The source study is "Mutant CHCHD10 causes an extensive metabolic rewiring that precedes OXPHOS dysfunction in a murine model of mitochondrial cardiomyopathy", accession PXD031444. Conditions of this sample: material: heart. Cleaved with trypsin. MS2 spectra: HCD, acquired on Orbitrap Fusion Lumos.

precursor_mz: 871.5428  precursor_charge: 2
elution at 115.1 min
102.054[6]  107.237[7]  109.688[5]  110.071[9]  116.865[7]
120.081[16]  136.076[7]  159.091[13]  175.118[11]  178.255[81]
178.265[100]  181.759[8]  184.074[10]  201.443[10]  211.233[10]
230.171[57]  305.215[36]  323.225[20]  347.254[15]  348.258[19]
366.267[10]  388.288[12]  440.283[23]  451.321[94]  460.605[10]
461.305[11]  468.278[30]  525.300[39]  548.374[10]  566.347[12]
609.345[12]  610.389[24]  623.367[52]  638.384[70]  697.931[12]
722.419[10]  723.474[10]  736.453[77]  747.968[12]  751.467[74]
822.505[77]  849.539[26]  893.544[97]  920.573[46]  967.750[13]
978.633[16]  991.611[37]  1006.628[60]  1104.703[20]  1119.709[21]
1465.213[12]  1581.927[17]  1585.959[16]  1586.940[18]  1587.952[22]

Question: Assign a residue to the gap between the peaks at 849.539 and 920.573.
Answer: That is a gap of 71.034, so it matches alanine (A) (residue mass 71.037).

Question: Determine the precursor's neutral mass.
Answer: It comes to 1741.071 Da, via (m/z − 1.00728) × 2.

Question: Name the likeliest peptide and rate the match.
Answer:
1. (tmtpro)-YGLLAAILGDK(tmtpro) - 0.99

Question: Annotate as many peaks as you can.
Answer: 136.076 [Y immonium], 305.215 [cleaved tag], 440.283 [a1], 451.321 [y1], 468.278 [b1], 525.300 [b2], 566.347 [y2], 610.389 [a3], 623.367 [y3], 638.384 [b3], 723.474 [a4], 736.453 [y4], 751.467 [b4], 822.505 [b5], 849.539 [y5], 893.544 [b6], 920.573 [y6], 978.633 [a7], 991.611 [y7], 1006.628 [b7], 1104.703 [y8], 1119.709 [b8]